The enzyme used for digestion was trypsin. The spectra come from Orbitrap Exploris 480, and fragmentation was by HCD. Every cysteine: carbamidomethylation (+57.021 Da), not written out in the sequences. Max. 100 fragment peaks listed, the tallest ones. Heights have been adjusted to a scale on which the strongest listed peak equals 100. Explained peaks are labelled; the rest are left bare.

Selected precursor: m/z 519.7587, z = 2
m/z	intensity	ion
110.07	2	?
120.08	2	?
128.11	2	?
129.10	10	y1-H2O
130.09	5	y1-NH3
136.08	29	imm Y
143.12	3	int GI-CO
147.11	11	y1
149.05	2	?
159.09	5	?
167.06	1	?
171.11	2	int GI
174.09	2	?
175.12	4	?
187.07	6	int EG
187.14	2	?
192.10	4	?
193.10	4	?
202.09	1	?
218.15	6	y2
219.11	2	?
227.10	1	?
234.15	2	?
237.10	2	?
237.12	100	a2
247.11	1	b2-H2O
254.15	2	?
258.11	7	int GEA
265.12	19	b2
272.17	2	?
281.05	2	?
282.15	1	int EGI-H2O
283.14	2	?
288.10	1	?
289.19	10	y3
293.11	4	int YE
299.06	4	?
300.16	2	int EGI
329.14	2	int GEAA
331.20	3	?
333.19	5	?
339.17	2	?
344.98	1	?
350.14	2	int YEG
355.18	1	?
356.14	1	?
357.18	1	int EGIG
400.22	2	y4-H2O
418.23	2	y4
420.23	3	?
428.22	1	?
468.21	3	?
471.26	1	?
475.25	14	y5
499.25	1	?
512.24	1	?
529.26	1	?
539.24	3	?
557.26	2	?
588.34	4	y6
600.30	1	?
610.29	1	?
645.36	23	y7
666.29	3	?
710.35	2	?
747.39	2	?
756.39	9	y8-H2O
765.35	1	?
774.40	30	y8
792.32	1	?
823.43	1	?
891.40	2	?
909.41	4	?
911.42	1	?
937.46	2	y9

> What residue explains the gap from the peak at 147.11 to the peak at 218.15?
Taking the difference yields 71.04, in agreement with alanine (A), residue mass 71.04.

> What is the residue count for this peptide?
Number of residues: 10.

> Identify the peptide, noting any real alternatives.
1) TYEGIGEAAK (99%)

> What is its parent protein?
Transmembrane trafficking protein (Q1HQA9), residues 120 to 129.

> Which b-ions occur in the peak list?
b2.

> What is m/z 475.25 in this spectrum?
That peak, m/z 475.25, is y5: the last 5 residues (GEAAK), charge 1+.